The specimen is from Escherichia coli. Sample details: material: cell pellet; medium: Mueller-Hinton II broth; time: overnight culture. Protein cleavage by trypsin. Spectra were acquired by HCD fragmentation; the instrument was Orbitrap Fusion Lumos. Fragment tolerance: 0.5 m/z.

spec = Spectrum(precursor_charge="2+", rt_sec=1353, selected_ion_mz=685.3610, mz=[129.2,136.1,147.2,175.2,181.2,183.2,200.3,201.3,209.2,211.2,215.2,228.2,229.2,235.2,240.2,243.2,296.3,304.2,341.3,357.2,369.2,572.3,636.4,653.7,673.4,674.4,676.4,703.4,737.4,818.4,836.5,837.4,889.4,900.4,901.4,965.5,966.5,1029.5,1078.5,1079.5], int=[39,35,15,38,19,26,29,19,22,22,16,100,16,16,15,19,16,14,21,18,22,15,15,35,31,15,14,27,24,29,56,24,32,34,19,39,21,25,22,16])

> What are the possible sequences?
- LNLEYTVM[+15.9949]SKR - 99%

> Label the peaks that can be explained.
228.2 b2, 175.2 y1, 136.1 imm Y, 900.4 y7, 200.3 a2, 1029.5 y8, 737.4 y6, 211.2 b2-NH3, 369.2 y6^2+, 341.3 b3, 901.4 y7 isotope, 636.4 y5, 676.4 precursor-H2O^2+

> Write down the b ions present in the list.
b2 and b3.

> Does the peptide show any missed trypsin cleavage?
Missed cleavage count: 1; located after K10.

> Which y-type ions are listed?
y1, y5, y6, y7 and y8.

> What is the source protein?
Glutamine--tRNA ligase (glnS, Q8X9H8), residues 262 to 272.